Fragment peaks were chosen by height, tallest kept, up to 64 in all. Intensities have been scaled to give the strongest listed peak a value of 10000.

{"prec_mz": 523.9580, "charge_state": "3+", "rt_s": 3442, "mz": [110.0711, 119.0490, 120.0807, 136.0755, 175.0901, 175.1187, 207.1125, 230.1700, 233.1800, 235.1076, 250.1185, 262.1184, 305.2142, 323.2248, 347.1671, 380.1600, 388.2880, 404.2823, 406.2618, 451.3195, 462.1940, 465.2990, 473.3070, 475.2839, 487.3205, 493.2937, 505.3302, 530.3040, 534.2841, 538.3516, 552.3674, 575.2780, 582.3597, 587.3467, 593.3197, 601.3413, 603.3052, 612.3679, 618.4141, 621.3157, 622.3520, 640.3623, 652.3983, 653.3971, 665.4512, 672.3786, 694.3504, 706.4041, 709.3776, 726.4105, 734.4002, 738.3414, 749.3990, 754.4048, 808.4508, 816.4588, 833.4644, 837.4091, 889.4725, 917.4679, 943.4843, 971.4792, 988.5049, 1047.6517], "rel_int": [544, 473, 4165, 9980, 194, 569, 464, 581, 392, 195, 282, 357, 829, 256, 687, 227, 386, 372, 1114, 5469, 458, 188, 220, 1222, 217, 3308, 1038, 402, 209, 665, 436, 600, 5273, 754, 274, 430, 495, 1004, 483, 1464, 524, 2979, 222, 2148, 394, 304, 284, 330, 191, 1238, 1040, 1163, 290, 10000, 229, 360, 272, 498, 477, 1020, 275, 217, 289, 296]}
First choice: [TMTpro]-TSFNYAMK[TMTpro] (confidence 99%)
Elemental formula: C59[13C]14H114N12[15N]4O19S
Calculated mass: 1568.8518 Da
Mass error: +0.2 ppm
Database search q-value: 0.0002
Protein: NAD(P)H dehydrogenase [quinone] 1 (Nqo1, P05982)
Residues: 16-23
Taxon: Rattus norvegicus
Residues whose order the peaks leave open: none
Fragment matches: 754.4048 b4, 136.0755 imm Y, 451.3195 y1, 582.3597 y2, 120.0807 imm F, 493.2937 b2, 640.3623 b3, 653.3971 y3, 726.4105 a4, 475.2839 b2-H2O, 406.2618 b1, 917.4679 b5, 612.3679 a3, 305.2142 whole tag, 622.3520 b3-H2O, 889.4725 a5, 207.1125 int(SF-CO), 816.4588 y4, 262.1184 int(FN), 988.5049 b6, 971.4792 b6-NH3, 235.1076 int(SF), 465.2990 a2

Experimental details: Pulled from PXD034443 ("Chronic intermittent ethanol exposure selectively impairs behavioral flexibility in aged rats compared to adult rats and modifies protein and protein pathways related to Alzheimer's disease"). Taxonomy: Rattus norvegicus. Recorded for this sample: material: hippocampus; time: young adult (8 weeks old at start); tmt mix: ethanol gavage and water gavage rats; fraction: 14. Proteolysis: trypsin. MS instrument: Q Exactive HF.